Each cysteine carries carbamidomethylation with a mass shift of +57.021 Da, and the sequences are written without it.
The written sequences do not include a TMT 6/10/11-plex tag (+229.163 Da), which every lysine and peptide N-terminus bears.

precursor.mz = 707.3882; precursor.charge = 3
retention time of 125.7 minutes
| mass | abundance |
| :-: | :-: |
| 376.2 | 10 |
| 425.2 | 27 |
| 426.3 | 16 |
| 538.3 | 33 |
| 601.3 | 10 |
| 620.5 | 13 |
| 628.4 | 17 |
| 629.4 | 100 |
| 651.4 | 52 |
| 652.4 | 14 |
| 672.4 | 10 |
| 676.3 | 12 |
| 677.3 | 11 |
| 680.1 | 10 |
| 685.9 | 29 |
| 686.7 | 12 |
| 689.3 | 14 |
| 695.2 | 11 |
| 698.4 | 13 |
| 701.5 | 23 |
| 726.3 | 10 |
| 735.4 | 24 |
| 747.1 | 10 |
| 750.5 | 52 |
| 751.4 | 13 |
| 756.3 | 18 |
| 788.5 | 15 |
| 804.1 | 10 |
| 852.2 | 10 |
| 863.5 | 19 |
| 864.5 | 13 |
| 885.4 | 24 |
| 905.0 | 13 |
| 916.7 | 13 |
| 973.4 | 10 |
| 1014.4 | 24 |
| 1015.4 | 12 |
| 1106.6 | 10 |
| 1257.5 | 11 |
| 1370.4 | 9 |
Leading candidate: PVSDQEENELVILHLR
Match probability: 0.99
Not ruled out: none in contention
PTMs: only the fixed ones; Calculated monoisotopic mass: 2119.1476 Da; Matched intensity: 72%; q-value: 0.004; From protein: TBC1 domain family member 4 (TBC1D4, O60343); Order not fixed by the main ion series: P1-D4, N8-E9, H14-L15
Peak assignments: 629.4 b(9)^2+, 651.4 y(5), 750.5 y(6), 538.3 y(4), 685.9 b(10)^2+, 425.2 y(3), 1014.4 b(7), 735.4 b(11)^2+, 885.4 b(6), 701.5 p-H2O^3+, 863.5 y(7), 756.3 b(5), 628.4 b(4), 652.4 y(5) iso1, 620.5 b(9)-H2O^2+, 751.4 y(6) iso1, 1015.4 b(7) iso1, 1257.5 b(9), 1106.6 y(9), 726.3 b(11)-H2O^2+, 747.1 y(12)^2+, 973.4 b(15)^2+

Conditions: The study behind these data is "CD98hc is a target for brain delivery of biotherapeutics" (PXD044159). Sample: Homo sapiens. Protein cleavage by trypsin. The instrument in this experiment was Orbitrap Fusion; ions were fragmented by CID. The fragment scans are low resolution (about ±0.5 m/z).